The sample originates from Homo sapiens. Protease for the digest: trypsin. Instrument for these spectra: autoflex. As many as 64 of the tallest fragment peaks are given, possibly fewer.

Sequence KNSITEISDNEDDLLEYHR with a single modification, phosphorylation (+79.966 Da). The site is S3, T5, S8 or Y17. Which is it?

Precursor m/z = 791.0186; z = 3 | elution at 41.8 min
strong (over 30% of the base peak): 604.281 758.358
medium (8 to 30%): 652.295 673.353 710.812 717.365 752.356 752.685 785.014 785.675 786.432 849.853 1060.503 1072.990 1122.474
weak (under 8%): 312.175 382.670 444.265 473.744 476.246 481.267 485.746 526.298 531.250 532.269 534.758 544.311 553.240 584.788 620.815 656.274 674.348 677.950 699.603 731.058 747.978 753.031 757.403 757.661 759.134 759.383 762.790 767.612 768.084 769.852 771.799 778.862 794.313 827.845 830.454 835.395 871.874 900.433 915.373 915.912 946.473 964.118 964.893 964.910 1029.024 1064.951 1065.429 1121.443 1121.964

b_6 at 673.353, b_7 at 786.432 and y_13++ at 849.853 can be matched with the modification on S8, but not with it on T5. The signal assigned to b_6 at 673.353, b_7 at 786.432 and y_13++ at 849.853 is compatible with S8 and not with S3. Modification at S8 explains y_4 at 604.281, y_10++ at 652.295 and y_5 at 717.365; modification at Y17 does not. The site is S8: KNSITEIS[Phospho]DNEDDLLEYHR.

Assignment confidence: 0.99
Peak labels: y_2 = 312.18; y_4 = 604.28; y_5 = 717.37; y_6 = 830.45; y_8 = 1060.50; y_10++ = 652.30; y_13++ = 849.85; y_15++ = 964.89; y_17++ = 1064.95; y_18++ = 1121.96; b_5 = 544.31; b_6 = 673.35; b_7 = 786.43; b_11++ = 656.27; b_14++ = 827.85; y_15-H3PO4++ = 915.91; y_18-H3PO4++ = 1072.99; b_5-H2O = 526.30; b_9-H3PO4++ = 485.75; b_13-NH3++ = 762.79; b_14-H3PO4++ = 778.86; b_15-H3PO4++ = 835.40; precursor-H3PO4+++ = 758.36; precursor-H2O+++ = 785.01; y_18++ isotope = 1122.47